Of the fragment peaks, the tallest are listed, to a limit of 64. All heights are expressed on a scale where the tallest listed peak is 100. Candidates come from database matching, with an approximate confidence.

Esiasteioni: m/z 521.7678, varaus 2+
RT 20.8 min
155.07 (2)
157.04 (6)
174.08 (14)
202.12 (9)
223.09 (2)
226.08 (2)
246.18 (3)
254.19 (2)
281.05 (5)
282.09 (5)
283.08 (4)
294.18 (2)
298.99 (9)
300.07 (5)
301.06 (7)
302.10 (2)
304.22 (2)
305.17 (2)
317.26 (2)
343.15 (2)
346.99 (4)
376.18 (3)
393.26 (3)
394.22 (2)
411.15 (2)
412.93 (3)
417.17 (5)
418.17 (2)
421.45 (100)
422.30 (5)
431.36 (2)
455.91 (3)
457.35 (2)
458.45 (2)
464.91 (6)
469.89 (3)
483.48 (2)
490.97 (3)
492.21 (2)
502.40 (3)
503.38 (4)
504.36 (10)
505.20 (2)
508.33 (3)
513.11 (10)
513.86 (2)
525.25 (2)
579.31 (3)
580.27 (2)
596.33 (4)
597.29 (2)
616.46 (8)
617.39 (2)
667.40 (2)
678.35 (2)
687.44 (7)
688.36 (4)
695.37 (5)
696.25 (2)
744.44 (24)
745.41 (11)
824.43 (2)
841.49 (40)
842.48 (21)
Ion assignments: 246.18: y2 +VK, 317.26: y3 +A, 431.36: y4 +N, 502.40: y5 +A, 616.46: y6 +N, 687.44: y7 +A, 744.44: y8 +G, 841.49: y9 +P, 421.45: y9++, 202.12: b2 +NS, 298.99: b3 +P, 824.43: y9-NH3, 282.09: b3-NH3, 174.08: a2, 513.11: precursor-H2O++, 617.39: y6 M+1, 688.36: y7 M+1, 745.41: y8 M+1, 842.48: y9 M+1
Potential peptides:
1. NSPGANANAVK (prob. 99%)
Modified residues: none; Chemical formula: C42H71N15O16; Calculated monoisotopic mass: 1041.5203 Da; Explained intensity: 66%; Bond coverage: 8 of 10; Specificity: one end was not made by the enzyme; Order not shown by the fragments: N1-S2, V10-K11

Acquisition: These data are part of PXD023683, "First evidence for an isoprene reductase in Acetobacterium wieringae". The sample: organism: enrichment culture (Acetobacterium wieringae and Comamonas sp.); material: cells; medium: H2/bicarbonate minimal medium; treatment: no isoprene; time: 10 days. Protease used: trypsin. These are HCD spectra acquired on Orbitrap Fusion Lumos. Fragment tolerance: 0.5 m/z.